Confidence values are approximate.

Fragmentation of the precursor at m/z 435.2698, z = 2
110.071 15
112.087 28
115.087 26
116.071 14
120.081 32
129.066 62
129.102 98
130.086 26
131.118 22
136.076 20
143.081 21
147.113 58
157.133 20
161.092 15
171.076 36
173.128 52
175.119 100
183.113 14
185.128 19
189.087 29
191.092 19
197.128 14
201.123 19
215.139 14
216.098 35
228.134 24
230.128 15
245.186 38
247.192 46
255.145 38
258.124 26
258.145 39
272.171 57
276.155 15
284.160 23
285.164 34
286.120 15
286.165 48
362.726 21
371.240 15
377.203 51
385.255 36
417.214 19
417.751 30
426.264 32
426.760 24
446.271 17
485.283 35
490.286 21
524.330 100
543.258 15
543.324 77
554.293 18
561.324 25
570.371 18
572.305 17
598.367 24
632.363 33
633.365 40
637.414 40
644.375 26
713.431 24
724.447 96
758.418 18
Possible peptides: {"GASIRIPR": "65%"}
Peak identities: y1 (175.119); y4-NH3 (524.330); y6-NH3 (724.447); b2 (129.066); y2 (272.171); y5-NH3 (637.414); y2-NH3 (255.145); y3 (385.255); b3 (216.098); b5 (485.283); precursor-H2O++ (426.264); imm R-NH3 (112.087); b6 (598.367); precursor-NH3++ (426.760); y6-NH3++ (362.726); a6 (570.371); y6++ (371.240)

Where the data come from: Material from Bos taurus was analysed. The sample: material: rod outer segment membranes. Protein cleavage by trypsin. MS2 spectra: HCD, acquired on Orbitrap Exploris 480.